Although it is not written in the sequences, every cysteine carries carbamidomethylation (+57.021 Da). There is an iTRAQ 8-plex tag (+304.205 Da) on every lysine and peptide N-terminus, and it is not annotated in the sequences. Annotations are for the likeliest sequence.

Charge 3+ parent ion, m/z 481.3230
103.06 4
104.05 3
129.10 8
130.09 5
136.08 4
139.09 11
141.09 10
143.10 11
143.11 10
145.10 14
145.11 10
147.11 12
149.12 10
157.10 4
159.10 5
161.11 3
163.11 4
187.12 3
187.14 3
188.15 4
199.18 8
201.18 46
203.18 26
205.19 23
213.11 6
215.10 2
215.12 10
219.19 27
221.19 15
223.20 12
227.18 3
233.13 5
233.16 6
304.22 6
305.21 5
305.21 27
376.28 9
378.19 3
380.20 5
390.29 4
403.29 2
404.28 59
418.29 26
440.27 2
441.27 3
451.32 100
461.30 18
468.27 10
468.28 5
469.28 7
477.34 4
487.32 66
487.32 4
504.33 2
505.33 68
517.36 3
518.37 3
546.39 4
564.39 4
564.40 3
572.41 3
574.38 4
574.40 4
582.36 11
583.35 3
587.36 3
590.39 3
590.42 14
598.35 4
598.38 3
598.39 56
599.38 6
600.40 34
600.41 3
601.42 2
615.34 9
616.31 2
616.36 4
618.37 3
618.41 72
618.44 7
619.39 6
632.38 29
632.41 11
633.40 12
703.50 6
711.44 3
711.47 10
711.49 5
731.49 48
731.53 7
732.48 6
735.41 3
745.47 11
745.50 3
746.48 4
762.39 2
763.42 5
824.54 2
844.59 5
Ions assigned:
451.32,y1+ +K
598.39,y2+ +F
711.47,y3+ +L
824.54,y4+ +L
404.28,b1+ +V
505.33,b2+ +T
618.41,b3+ +L
731.49,b4+ +L
844.59,b5+ +L
487.32,b2-H2O+
600.40,b3-H2O+
376.28,a1+
477.34,a2+
590.42,a3+
703.50,a4+
305.21,whole tag
Best hit: VTLLLFK
Est. probability: 0.50
Other possibilities: VTLIIFK (0.50)
Precursor neutral mass: 1440.947 Da

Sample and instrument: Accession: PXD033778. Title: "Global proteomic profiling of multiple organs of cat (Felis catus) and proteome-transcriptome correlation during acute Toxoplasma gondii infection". Species of origin: Felis catus. Sample details: time: 7 days post-infection. Digest: trypsin. For these measurements the instrument was TripleTOF 5600.